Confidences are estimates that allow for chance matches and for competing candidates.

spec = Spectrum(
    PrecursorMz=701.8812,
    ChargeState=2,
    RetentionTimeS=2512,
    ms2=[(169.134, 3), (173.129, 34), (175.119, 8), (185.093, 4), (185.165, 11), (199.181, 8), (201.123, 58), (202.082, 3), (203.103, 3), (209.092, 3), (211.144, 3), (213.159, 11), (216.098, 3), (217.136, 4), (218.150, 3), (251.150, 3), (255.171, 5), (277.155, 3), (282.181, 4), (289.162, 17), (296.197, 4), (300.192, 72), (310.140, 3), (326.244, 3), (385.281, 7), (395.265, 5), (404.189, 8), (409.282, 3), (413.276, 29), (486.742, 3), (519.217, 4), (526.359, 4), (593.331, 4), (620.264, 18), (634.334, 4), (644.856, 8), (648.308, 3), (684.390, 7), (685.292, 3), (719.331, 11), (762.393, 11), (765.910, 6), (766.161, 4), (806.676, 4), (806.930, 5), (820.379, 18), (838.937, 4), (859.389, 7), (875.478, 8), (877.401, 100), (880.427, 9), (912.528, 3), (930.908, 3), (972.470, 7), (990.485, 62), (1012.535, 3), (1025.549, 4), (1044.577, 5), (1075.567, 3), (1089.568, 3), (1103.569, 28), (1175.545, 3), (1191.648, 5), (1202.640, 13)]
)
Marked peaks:
* 175.119 = y1
* 289.162 = y2
* 404.189 = y3
* 519.217 = y4
* 620.264 = y5
* 719.331 = y6
* 820.379 = y7
* 877.401 = y8
* 990.485 = y9
* 1103.569 = y10
* 1202.640 = y11
* 201.123 = b2
* 300.192 = b3
* 413.276 = b4
* 526.359 = b5
* 859.389 = y8-H2O
* 972.470 = y9-H2O
* 486.742 = y9-H2O^2
* 282.181 = b3-H2O
* 395.265 = b4-H2O
* 173.129 = a2
* 385.281 = a4
* 185.165 = int VI-CO
* 213.159 = int VI
* 326.244 = int VII
Best candidate: TVVIIGTVTDDNR
Confidence in the match: 0.99
Runners-up: n/a
Mods: none; Theoretical neutral mass: 1401.7464 Da; Mass error: +1.1 ppm; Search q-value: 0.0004

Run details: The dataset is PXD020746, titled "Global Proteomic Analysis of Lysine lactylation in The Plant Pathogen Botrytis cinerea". Sample conditions: organism: Botrytis cinerea; strain: B05.10; material: mycelium; genotype: wild type; medium: YEPD; extract: anti-lactyllysine enriched tryptic peptides. Proteins were cut into peptides with trypsin. The instrument was Q Exactive HF, and the fragmentation method was HCD.